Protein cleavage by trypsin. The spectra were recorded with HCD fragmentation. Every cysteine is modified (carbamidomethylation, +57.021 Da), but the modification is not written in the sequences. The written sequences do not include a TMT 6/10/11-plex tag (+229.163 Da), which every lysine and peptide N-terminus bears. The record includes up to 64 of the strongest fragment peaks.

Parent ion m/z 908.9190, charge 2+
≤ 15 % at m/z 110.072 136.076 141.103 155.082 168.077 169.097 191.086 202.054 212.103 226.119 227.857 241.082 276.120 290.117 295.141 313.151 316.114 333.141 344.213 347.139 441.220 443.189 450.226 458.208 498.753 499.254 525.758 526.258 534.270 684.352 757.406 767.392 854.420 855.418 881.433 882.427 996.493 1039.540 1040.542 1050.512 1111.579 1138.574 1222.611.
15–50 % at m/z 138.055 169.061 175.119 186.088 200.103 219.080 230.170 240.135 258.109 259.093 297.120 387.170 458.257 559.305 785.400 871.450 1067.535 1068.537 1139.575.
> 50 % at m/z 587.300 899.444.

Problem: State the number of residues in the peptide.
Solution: Peptide length = 16 residues.

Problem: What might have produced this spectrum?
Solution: {"GGNEPTNPAAM[Oxidation]AQGQE": "secure"}

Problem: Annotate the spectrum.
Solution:
mz,ion
276.120,y2 +QE
333.141,y3 +G
344.213,b2 +GG
458.257,b3 +N
587.300,b4 +E
684.352,b5 +P
785.400,b6 +T
899.444,b7 +N
996.493,b8 +P
1067.535,b9 +A
1138.574,b10 +A
258.109,y2-H2O
259.093,y2-NH3
316.114,y3-NH3
443.189,y4-H2O
767.392,b6-H2O
881.433,b7-H2O
1050.512,b9-NH3
559.305,a4
757.406,a6
871.450,a7
1039.540,a9
141.103,int. PA-CO
169.097,int. PA
186.088,int. QG
191.086,int. AM[Oxidation]-CO
200.103,int. AQ
212.103,int. NP
219.080,int. AM[Oxidation]
240.135,int. PAA
290.117,int. AAM[Oxidation]
295.141,int. PTN-H2O
313.151,int. PTN
347.139,int. M[Oxidation]AQ
387.170,int. PAAM[Oxidation]
458.208,int. PAAM[Oxidation]A
230.170,intact tag
1040.542,a9 isotope

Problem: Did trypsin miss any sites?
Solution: No missed cleavages.

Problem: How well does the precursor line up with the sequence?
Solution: The calculated m/z equals 908.9203; accordingly, the error equals -1.4 ppm.

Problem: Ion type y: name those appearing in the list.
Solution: y2 and y3.